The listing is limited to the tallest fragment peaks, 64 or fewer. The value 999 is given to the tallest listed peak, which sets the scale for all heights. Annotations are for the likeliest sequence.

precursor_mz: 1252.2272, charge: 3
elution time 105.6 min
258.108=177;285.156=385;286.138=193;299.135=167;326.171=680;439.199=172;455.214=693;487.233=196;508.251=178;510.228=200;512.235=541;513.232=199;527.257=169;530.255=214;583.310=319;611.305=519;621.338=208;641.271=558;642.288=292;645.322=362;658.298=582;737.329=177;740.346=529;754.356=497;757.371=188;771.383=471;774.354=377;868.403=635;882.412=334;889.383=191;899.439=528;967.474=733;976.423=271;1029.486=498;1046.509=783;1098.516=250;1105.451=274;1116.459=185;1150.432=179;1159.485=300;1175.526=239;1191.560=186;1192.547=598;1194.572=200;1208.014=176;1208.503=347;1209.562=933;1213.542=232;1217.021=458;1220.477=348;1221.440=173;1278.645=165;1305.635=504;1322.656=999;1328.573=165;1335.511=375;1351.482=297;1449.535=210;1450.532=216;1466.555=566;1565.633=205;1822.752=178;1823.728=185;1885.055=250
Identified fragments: 645.322 = y6, 774.354 = y7, 889.383 = y8, 976.423 = y9, 1105.451 = y10, 1220.477 = y11, 1335.511 = y12, 1466.555 = y13, 1565.633 = y14, 1822.752 = y16, 1217.021 = y22^2, 285.156 = b3, 527.257 = b5, 658.298 = b6, 771.383 = b7, 899.439 = b8, 1046.509 = b9, 1209.562 = b10, 1322.656 = b11, 299.135 = y3-H2O, 1449.535 = y13-NH3, 1159.485 = y21-H2O^2, 1208.014 = y22-H2O^2, 1208.503 = y22-NH3^2, 510.228 = b5-NH3, 641.271 = b6-NH3, 754.356 = b7-NH3, 882.412 = b8-NH3, 1029.486 = b9-NH3, 1191.560 = b10-H2O, 1192.547 = b10-NH3, 1305.635 = b11-NH3, 258.108 = int. EQ, 286.138 = int. VEG, 326.171 = int. PEV, 439.199 = int. QFY, 455.214 = int. PEVE, 487.233 = int. IQNM, 512.235 = int. PEVEG, 611.305 = int. PEVEGV, 1450.532 = y13-NH3 isotope
Match: NGIQNMLQFYIPEVEGVEQVMDDESDEKEANSP
How sure: 99%
Lower-ranked matches: n/a
Mods: none | Molecular formula: C159H244N40O61S2 | Calculated mass: 3753.6662 Da | Mass error: -1.7 ppm | Matched intensity: 73% | Protein match: NFU1 iron-sulfur cluster scaffold homolog, mitochondrial (NFU1, Q9UMS0) | Protein positions: 222-254 | Protein's organism: Homo sapiens | Measured neutral mass: 3753.660 Da | Residues the ladder does not order: N1-I3, Q4-N5, P12-V17, E18-Q19, K28-P33

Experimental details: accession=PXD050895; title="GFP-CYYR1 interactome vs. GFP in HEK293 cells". The biological source of the sample is Homo sapiens. Experimental condition: strain: HEK293; material: cell lysate; extract: GFP-Trap affinity pull-down. The peptides result from digestion with trypsin. Instrument = Q Exactive HF-X; fragmentation = HCD.